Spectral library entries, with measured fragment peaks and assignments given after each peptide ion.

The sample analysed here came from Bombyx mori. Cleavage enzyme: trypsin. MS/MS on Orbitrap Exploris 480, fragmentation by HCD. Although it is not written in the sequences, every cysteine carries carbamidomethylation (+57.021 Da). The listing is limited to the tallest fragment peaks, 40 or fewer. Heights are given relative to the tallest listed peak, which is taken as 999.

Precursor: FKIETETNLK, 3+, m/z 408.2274
129.066 | 65; 129.102 | 999 y1-H2O;
130.050 | 100; 130.086 | 172 y1-NH3;
147.113 | 325 y1; 175.119 | 75;
185.093 | 56; 185.129 | 72;
195.113 | 53; 197.165 | 58;
200.140 | 91; 213.087 | 67 int. ET-H2O;
215.139 | 134 int. IE-CO; 216.098 | 258 int. TN;
231.099 | 53 int. ET; 232.141 | 124;
242.187 | 92 y2-H2O; 243.134 | 95 int. IE;
260.198 | 179 y2; 270.181 | 57;
276.172 | 190 b2; 327.131 | 90;
347.167 | 58; 357.214 | 106 y3-NH3;
371.236 | 94; 374.238 | 161 y3;
387.200 | 79; 389.254 | 107 b3;
399.223 | 54; 460.254 | 108;
474.270 | 133; 475.288 | 475 y4;
573.337 | 64; 586.322 | 187 y5-H2O;
601.335 | 72 b5-H2O; 604.330 | 140 y5;
705.378 | 86 y6; 798.406 | 54;
816.415 | 85 y7-H2O; 834.424 | 61 y7
Estimated confidence: 99%

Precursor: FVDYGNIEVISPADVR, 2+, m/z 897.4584
159.091 | 78; 175.119 | 322 y1;
216.079 | 79; 219.149 | 493 a2;
230.113 | 126; 232.139 | 86;
242.152 | 99; 247.145 | 207 b2;
251.102 | 152 int. DY-CO; 264.136 | 102;
274.188 | 897 y2; 276.134 | 111;
279.096 | 78 int. DY; 290.189 | 101;
335.177 | 153; 336.172 | 106;
362.171 | 422 b3; 423.205 | 95;
424.206 | 110; 557.305 | 278 y5;
563.246 | 93; 644.337 | 563 y6;
651.275 | 108; 679.264 | 117;
696.314 | 87; 697.357 | 111;
737.344 | 89; 757.421 | 511 y7;
856.495 | 428 y8; 879.456 | 184;
888.433 | 84; 932.457 | 91;
985.533 | 999 y9; 1098.621 | 309 y10;
1130.483 | 78; 1212.655 | 232 y11;
1269.682 | 479 y12; 1344.598 | 82;
1432.751 | 104 y13; 1547.767 | 254 y14
Estimated confidence: 99%

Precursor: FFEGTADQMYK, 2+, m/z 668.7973
143.118 | 40; 147.113 | 139 y1;
175.119 | 122; 215.140 | 48;
242.150 | 75; 243.134 | 43;
244.093 | 61 int. DQ; 249.123 | 120 int. FE-CO;
267.123 | 36; 267.149 | 999 a2;
270.108 | 39; 272.172 | 287;
277.118 | 100 int. FE; 295.145 | 240 b2;
310.177 | 138 y2; 315.131 | 49 int. ADQ;
331.199 | 39; 341.146 | 33;
343.198 | 35; 387.271 | 37;
439.267 | 61; 441.218 | 102 y3;
456.173 | 66; 473.198 | 41;
552.251 | 89 y4-NH3; 569.280 | 110 y4;
584.231 | 61; 684.304 | 113 y5;
715.272 | 50; 755.340 | 120 y6;
848.464 | 375; 856.389 | 75 y7;
895.397 | 40 y8-H2O; 913.410 | 379 y8;
1005.512 | 59; 1024.443 | 145 y9-H2O;
1032.551 | 116; 1042.453 | 344 y9;
1096.544 | 70; 1189.523 | 75 y10
Estimated confidence: 99%

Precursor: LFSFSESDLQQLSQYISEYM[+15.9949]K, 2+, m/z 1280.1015
207.113 | 155 int. FS-CO; 217.079 | 109;
233.165 | 392 a2; 235.108 | 217 int. FS;
261.160 | 414 b2; 294.148 | 403 y2;
304.127 | 109 int. SFS-H2O; 322.140 | 123 int. SFS;
330.182 | 368 b3-H2O; 348.193 | 331 b3;
393.215 | 193 y3-CH4SO; 433.174 | 127;
451.188 | 118; 457.212 | 529 y3;
586.254 | 224 y4; 609.290 | 539 y5-CH4SO;
635.230 | 112; 653.244 | 108;
673.288 | 999 y5; 722.374 | 229 y6-CH4SO;
748.321 | 133; 786.373 | 360 y6;
885.435 | 235 y7-CH4SO; 895.387 | 121 b8-H2O;
913.397 | 225 b8; 949.436 | 383 y7;
1077.494 | 162 y8; 1100.526 | 432 y9-CH4SO;
1164.526 | 597 y9; 1213.614 | 229 y10-CH4SO;
1277.613 | 288 y10; 1324.650 | 119;
1341.670 | 173 y11-CH4SO; 1388.641 | 135 y11-NH3;
1405.671 | 252 y11; 1469.735 | 137 y12-CH4SO;
1516.704 | 143 y12-NH3; 1533.734 | 162 y12;
1784.877 | 118 y15-CH4SO; 1848.873 | 125 y15
Estimated confidence: 99%

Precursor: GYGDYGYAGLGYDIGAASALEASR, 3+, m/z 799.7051
175.119 | 278 y1; 177.102 | 175;
183.149 | 369; 193.098 | 320 a2;
201.124 | 149; 211.144 | 265;
221.092 | 186 b2; 302.151 | 145;
333.189 | 249 y3; 336.119 | 205 int. YGD;
393.141 | 127 b4; 462.232 | 411 y4;
506.226 | 93; 575.316 | 479 y5;
577.256 | 94; 591.822 | 112;
640.366 | 93; 646.354 | 411 y6;
690.336 | 338; 696.891 | 339;
697.392 | 489; 733.386 | 850 y7;
755.395 | 106; 776.285 | 103 b7;
803.423 | 134; 804.423 | 665 y8;
875.460 | 241 y9; 914.470 | 89 y10-H2O;
932.481 | 999 y10; 939.510 | 94;
940.507 | 147; 966.487 | 138;
1017.432 | 109 b10; 1045.565 | 113 y11;
1068.552 | 132; 1069.553 | 292;
1181.638 | 106; 1182.637 | 306;
1352.544 | 261 b13; 1393.777 | 100
Estimated confidence: 99%

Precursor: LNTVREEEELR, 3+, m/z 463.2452
145.097 | 384; 147.045 | 199;
147.113 | 592; 153.066 | 248;
158.093 | 146 y1-NH3; 169.134 | 157;
173.093 | 145; 173.128 | 158 int. TV-CO;
175.119 | 779 y1; 183.113 | 340 int. TV-H2O;
201.124 | 390 int. TV; 216.098 | 123 int. NT;
219.113 | 312; 226.083 | 125;
228.135 | 170 b2; 253.094 | 160;
267.115 | 272; 288.203 | 633 y2;
359.030 | 154; 360.030 | 357;
361.027 | 140; 411.118 | 123;
430.090 | 193; 445.164 | 243;
530.275 | 122 y8(2+); 580.799 | 739 y9(2+);
582.792 | 169; 628.817 | 237 y10-H2O(2+);
629.308 | 593 y10-NH3(2+); 632.327 | 175;
637.821 | 999 y10(2+); 659.353 | 136;
667.326 | 223; 673.347 | 181;
752.372 | 164; 763.371 | 149;
804.376 | 149 y6; 873.402 | 135;
943.459 | 137; 987.438 | 194
Estimated confidence: 99%